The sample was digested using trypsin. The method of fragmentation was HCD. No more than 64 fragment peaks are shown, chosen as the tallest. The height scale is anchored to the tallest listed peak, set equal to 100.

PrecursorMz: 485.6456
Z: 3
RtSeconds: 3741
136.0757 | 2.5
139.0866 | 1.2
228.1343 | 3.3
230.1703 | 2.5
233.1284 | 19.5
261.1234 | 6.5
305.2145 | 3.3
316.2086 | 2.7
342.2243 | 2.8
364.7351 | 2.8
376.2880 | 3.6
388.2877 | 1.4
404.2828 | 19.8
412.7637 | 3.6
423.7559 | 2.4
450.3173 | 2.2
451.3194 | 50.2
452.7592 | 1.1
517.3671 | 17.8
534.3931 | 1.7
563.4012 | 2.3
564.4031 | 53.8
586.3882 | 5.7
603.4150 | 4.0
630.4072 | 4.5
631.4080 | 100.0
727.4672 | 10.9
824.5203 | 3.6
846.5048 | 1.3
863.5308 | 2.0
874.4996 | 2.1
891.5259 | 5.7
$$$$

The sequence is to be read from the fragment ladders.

Precursor record: m/z 485.6456 | charge 3+ | neutral mass 1453.915 Da.

The y ions, taken from the C-terminus, build up from water plus a proton (19.018):
y1 451.3194: +432.3016 = K(+304.21)
y2 564.4031: +113.0837 = L/I
y3 727.4672: +163.0641 = Y
y4 824.5203: +97.0531 = P
Last y ion to whole peptide (MH+): 630.40 = an open gap

b series read N-terminus first; origin at a proton (1.007):
b1 404.2828: +403.2755 = V with the terminal +304.21
b2 517.3671: +113.0843 = L/I
b3 631.4080: +114.0409 = N
b5 891.5259: +260.1179 = possibly L/I + M(+15.99), or P + Y
Gap from the last b ion to MH+ - H2O: 545.39 = possibly K(+304.21) + L/I

This spectrum was matched to [+304.2071]-VLNPYIK[+304.2071], which has a computed mass of 1453.915 Da. Caveat: nothing in these steps tells L from I.

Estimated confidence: 0.99
Peak identities: 451.32 (y1 +K[+304.2071]), 564.40 (y2 +I), 727.47 (y3 +Y), 824.52 (y4 +P), 412.76 (y4²⁺), 404.28 (b1 +[+304.2071]-V), 517.37 (b2 +L), 631.41 (b3 +N), 891.53 (b5 +PY), 874.50 (b5-NH3), 376.29 (a1), 603.42 (a3), 863.53 (a5), 228.13 (LN internal), 233.13 (PY-CO internal), 261.12 (PY internal), 136.08 (immonium Y), 305.21 (cleaved tag)